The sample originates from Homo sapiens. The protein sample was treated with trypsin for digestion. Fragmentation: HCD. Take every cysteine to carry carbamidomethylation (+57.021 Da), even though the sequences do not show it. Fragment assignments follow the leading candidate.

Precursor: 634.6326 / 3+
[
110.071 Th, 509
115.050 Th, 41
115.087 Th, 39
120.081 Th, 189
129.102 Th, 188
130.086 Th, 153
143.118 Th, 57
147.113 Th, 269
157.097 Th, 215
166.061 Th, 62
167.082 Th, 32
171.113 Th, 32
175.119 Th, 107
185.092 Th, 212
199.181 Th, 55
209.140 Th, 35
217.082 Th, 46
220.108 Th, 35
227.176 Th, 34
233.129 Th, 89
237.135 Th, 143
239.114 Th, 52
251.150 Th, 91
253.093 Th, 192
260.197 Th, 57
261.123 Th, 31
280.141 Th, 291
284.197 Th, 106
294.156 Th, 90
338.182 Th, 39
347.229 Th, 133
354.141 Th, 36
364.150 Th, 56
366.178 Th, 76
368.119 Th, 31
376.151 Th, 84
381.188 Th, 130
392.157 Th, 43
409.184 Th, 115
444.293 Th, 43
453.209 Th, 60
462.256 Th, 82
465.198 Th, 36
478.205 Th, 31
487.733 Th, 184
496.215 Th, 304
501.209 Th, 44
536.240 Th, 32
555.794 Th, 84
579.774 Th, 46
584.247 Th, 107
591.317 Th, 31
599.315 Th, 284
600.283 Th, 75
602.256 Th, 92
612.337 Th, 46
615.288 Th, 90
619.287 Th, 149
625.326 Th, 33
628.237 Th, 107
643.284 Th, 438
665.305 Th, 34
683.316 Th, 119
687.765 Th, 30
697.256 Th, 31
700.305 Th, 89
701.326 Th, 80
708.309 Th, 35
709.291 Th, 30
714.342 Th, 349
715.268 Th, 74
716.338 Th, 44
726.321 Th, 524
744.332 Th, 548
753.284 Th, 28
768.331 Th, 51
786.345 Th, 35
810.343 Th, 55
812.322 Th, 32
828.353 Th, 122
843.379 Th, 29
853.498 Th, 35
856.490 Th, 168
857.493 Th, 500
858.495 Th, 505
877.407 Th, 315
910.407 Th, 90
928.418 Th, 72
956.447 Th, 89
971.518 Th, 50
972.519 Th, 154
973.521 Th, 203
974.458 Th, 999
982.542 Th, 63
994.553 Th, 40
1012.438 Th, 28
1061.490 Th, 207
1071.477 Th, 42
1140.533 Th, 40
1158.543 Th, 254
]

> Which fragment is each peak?
m/z 110.071: Imm-H
m/z 115.087: a1
m/z 120.081: Imm-F
m/z 129.102: y1-H2O
m/z 130.086: y1-NH3
m/z 147.113: y1
m/z 157.097: internal PS-CO
m/z 167.082: internal PS-H2O
m/z 185.092: internal PS
m/z 217.082: internal TD
m/z 233.129: internal PY-CO
m/z 239.114: internal HT
m/z 253.093: internal DH
m/z 260.197: y2
m/z 261.123: internal PY
m/z 280.141: b2
m/z 347.229: y3
m/z 354.141: internal HTD
m/z 364.150: internal TDF
m/z 368.119: internal DHD
m/z 376.151: internal PYD
m/z 381.188: b3
m/z 453.209: internal HDSL
m/z 462.256: y4
m/z 465.198: internal TDFT
m/z 478.205: b4-H2O
m/z 487.733: y8^2
m/z 496.215: b4
m/z 501.209: internal HTDF
m/z 579.774: y10^2
m/z 599.315: y5
m/z 615.288: a5
m/z 628.237: internal PYDHD
m/z 643.284: b5
m/z 714.342: y6
m/z 715.268: internal PYDHDS
m/z 716.338: a6
m/z 726.321: b6-H2O
m/z 744.332: b6
m/z 877.407: y7
m/z 910.407: b8-H2O
m/z 928.418: b8
m/z 956.447: y8-H2O
m/z 974.458: y8
m/z 1061.490: y9
m/z 1140.533: y10-H2O
m/z 1158.543: y10

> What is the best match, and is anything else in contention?
(carb)-VHTDFTPSPYDHDSLK - 99%

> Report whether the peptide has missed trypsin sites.
None were missed.

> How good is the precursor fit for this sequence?
m/z (calc) = 634.6270; error = +8.8 ppm.